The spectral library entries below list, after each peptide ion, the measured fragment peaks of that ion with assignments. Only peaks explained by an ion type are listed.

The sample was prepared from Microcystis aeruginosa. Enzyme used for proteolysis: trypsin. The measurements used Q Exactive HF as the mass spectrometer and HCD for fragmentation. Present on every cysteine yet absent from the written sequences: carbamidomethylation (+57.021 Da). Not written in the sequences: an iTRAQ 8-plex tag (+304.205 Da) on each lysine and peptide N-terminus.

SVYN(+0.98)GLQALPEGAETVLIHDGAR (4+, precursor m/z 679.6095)
101.071  46 = Imm-Q; 102.055  40 = Imm-E; 136.076  46 = Imm-Y; 175.119  71 = y1; 303.177  72 = y3;
491.313  38 = b2; 555.262  32 = y5; 668.347  31 = y6; 732.873  21 = y14^2; 769.401  21 = b4;
781.431  37 = y7; 826.415  100 = b5; 880.493  20 = y8; 939.508  32 = b6
Certainty: confident

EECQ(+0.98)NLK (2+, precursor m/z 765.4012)
305.209  41 = tag ion; 406.255  28 = a1; 434.251  100 = b1; 451.315  98 = y1; 563.292  49 = b2;
564.397  20 = y2; 852.373  27 = b4; 966.409  53 = b5; 1079.500  27 = b6; 1096.540  13 = y6
Certainty: fairly confident